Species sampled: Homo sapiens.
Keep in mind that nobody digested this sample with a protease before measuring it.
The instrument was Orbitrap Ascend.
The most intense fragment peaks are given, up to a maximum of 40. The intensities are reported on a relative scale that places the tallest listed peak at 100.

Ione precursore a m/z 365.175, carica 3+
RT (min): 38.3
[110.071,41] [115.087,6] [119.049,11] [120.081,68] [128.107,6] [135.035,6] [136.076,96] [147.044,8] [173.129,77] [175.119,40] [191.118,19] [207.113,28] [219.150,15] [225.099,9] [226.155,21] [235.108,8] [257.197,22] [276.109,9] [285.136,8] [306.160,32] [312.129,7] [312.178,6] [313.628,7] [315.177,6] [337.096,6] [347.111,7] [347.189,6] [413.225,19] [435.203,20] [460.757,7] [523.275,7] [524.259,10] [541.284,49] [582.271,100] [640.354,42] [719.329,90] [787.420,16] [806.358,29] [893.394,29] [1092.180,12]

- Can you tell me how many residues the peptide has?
  Residues: 9.

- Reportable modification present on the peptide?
  Modifications to report: none.

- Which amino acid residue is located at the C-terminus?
  Arginine [R].

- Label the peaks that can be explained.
  y(1) +R at 175.119 | y(2) +M at 306.160 | y(3) +E at 435.203 | y(4) +F at 582.271 | y(5) +H at 719.329 | y(6) +S at 806.358 | y(7) +S at 893.394 | a(2) at 173.129 | int SH at 225.099 | int HF at 285.136 | int SSH at 312.129 | Imm-H at 110.071 | Imm-F at 120.081

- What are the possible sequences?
  TVSSHFEMR (confidence 99%)
Another precursor seems to contribute: YAAFVQTHR [z=3] - b(2) at 235.108 | y(2) at 312.178 | y(3) at 413.225 | y(4) at 541.284 | y(5) at 640.354 | y(6) at 787.420